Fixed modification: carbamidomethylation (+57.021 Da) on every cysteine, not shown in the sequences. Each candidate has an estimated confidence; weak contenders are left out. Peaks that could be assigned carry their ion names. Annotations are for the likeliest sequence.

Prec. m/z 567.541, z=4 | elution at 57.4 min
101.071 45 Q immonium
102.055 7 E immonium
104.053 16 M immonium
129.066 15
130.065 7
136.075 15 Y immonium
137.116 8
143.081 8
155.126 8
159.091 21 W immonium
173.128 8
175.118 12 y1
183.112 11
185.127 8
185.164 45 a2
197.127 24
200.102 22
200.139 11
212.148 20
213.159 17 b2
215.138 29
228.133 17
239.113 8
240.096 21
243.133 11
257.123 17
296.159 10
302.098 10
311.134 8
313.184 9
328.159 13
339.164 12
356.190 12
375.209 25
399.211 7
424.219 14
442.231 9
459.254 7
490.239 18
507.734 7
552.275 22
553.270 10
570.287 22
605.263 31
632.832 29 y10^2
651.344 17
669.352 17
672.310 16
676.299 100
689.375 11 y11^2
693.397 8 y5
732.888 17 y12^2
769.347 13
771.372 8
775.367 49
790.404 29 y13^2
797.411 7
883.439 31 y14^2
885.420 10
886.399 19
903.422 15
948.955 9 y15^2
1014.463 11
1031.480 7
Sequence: IVASMWDSLGEEQKQVYKR
Probability: 99%
Modifications: none
Molecular formula: C100H159N27O31S
Monoisotopic mass: 2266.1416 Da
Intensity explained: 28%
Cleavages seen: 9 of 18
Neutral mass: 2266.135 Da
Residues whose order the peaks leave open: I1-V2, A3-S4, G10-K14, Q15-K18

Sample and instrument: Taxon: Homo sapiens. Sample details: extract: whole proteome; method: triplex SILAC (light/medium/heavy), basic reversed-phase fractionation, Q Exactive; silac mix: light lenalidomide 1 uM, medium lenalidomide 10 uM, heavy DMSO; fraction: 20. Protein digestion was performed with trypsin. Fragmentation technique: HCD.